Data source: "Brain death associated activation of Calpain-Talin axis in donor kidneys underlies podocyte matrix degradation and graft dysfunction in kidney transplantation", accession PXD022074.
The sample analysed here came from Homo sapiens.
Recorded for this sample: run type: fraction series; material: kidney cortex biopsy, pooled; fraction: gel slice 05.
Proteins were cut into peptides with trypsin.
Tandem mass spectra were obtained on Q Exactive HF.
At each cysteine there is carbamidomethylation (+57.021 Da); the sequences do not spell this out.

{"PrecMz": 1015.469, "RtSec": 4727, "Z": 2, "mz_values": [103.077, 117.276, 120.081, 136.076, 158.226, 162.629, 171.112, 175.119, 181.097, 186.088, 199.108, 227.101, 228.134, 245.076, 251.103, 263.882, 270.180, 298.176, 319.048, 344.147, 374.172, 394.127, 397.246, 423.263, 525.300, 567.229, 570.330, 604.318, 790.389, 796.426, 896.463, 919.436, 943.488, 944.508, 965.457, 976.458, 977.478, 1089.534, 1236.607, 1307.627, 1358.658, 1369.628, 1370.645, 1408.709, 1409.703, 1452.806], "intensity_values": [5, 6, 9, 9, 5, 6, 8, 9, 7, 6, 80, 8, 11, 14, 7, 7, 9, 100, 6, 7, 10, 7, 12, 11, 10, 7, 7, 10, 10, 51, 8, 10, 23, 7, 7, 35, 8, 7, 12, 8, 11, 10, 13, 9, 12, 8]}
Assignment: DYDEVTAFLGEWGPFQR
Reliability: near certain, 99%
Calculated mass: 2028.9218 Da
Share of listed intensity explained: 24%
Protein's organism: Homo sapiens
Observed mass: 2028.923 Da
Peak annotations: 120.081 = Imm-F, 136.076 = Imm-Y, 175.119 = y1, 251.103 = a2, 394.127 = b3, 604.318 = y5, 790.389 = y6, 919.436 = y7, 976.458 = y8, 1089.534 = y9, 1236.607 = y10, 1307.627 = y11, 1408.709 = y12, 1409.703 = y12 isotope